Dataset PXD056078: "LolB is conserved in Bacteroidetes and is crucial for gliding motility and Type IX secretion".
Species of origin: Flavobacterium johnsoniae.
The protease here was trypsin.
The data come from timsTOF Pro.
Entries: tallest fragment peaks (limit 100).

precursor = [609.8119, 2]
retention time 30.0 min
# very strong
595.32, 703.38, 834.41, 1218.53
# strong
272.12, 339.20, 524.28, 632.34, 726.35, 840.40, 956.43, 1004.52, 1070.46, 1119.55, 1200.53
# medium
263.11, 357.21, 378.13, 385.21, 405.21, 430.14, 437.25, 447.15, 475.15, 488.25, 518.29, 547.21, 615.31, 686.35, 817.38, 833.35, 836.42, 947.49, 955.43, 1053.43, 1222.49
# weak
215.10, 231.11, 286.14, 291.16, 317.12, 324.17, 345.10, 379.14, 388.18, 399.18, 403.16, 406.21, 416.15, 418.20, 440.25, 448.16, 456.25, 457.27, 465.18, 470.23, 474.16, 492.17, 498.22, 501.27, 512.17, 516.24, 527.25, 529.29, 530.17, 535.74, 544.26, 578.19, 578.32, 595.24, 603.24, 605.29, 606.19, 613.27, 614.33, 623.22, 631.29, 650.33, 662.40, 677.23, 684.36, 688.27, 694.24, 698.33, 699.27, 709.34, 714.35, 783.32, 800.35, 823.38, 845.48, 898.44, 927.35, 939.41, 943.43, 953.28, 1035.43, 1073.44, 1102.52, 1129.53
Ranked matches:
1. VDGLMANLNSGK	0.99
Mods: none; Formula: C50H87N15O18S; Calculated monoisotopic mass: 1217.6074 Da; Precursor mass error: +1.5 ppm; Bond coverage: 9 of 11; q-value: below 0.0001; Protein match: Phospholipid/cholesterol/gamma-HCH transport system substrate-binding protein (SAMN05444388_10254, A0A1M5IDS1); Precursor neutral mass: 1217.609 Da; Order not fixed by the main ion series: S10-K12
Explained peaks: y8 at 834.41; y7 at 703.38; y6 at 632.34; y10 at 1004.52; y11 at 1119.55; b3 at 272.12; y5 at 518.29; a4 at 357.21; y4 at 405.21; y6-NH3 at 615.31; a5 at 488.25; y9 at 947.49; y8-NH3 at 817.38; b4 at 385.21; y7-NH3 at 686.35; internal DGL at 286.14; b5 at 516.24; y11-NH3 at 1102.52; y6-H2O at 614.33; y5-NH3 at 501.27; y3 at 291.16; y4-NH3 at 388.18; b2 at 215.10
Another precursor seems to contribute: FNDNMASYVR [z=2] - y3 at 437.25; y4 at 524.28; y5 at 595.32; y7 at 840.40; y8 at 955.43